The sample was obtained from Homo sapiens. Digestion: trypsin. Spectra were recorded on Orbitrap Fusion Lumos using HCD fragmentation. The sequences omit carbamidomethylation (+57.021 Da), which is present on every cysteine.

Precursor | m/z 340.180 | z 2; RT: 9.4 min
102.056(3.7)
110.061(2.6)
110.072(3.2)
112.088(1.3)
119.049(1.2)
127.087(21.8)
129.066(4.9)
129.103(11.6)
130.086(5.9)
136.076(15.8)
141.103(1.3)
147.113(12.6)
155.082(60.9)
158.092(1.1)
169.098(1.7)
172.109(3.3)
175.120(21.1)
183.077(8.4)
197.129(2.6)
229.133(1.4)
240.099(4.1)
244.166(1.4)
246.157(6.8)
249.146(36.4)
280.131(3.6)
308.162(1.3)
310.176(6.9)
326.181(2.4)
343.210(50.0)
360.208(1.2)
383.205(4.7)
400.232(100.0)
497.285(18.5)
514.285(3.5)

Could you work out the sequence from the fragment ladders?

The precursor at m/z 340.180, charge 2+, has a neutral mass of 678.345 Da.

y ladder, starting at 19.018 for water plus a proton, read from the C-terminus:
y1 175.120: +156.102 = R
y2 246.157: +71.037 = A
y3 343.210: +97.053 = P
y4 400.232: +57.022 = G
y5 497.285: +97.053 = P
Difference between MH+ and the last y ion: 182.07 = an unresolved gap

b ladder, starting at 1.007 for a proton, read from the N-terminus:
b(n) 183.077: +182.070 = an unresolved gap
b(n) 280.131: +97.054 = P

From these steps alone: [gap 182.070]PGPAR.

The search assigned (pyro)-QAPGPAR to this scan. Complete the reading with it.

Gap 182.070 -> (pyro)-QA (182.069)
Peptide mass: 678.345 Da (calculated).

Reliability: very strong, 99%
Explained peaks: Imm-R-NH3 = 112.088, int. AP-CO = 141.103, a(2) = 155.082, y(1)-NH3 = 158.092, int. AP = 169.098, y(1) = 175.120, b(2) = 183.077, y(2)-NH3 = 229.133, y(2) = 246.157, y(5)++ = 249.146, b(3) = 280.131, y(3)-NH3 = 326.181, y(3) = 343.210, y(4)-NH3 = 383.205, y(4) = 400.232, y(5) = 497.285